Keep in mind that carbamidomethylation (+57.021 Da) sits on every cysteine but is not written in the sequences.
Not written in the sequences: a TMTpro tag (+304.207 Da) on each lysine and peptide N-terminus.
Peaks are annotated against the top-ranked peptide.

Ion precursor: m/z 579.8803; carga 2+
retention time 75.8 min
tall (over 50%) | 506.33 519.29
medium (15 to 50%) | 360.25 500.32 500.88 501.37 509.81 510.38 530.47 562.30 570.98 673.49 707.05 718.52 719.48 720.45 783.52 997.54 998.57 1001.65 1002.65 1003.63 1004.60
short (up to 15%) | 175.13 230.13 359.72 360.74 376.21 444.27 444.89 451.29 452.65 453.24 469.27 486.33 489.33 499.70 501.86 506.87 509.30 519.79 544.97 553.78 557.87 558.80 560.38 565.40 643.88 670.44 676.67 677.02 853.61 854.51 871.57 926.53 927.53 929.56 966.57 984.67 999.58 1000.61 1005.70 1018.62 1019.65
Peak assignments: 175.13 is y1+ +R | 486.33 is y4+ +PTL | 670.44 is y6+ +AL | 783.52 is y7+ +L | 376.21 is b1+ +A | 489.33 is b2+ +L | 560.38 is b3+ +A | 673.49 is b4+ +L | 871.57 is b6+ +PT | 984.67 is b7+ +L | 469.27 is y4-NH3+ | 853.61 is b6-H2O+ | 966.57 is b7-H2O+ | 570.98 is parent-H2O++
ID: ALALPTLR
How sure: 90%
Lower-ranked matches: n/a
Modified residues: only the fixed ones
Calculated monoisotopic mass: 1157.7457 Da
Precursor error: +0.3 ppm
Matched intensity: 15%
Neutral mass: 1157.746 Da

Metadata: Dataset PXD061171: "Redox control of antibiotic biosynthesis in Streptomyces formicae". Sample species: Streptomyces formicae. Recorded for this sample: material: whole-cell biomass; medium: SFM agar; time: 5 days growth. The peptides result from digestion with trypsin. For these measurements the instrument was Orbitrap Eclipse and fragmentation was done by CID. Fragment tolerance: 0.5 m/z.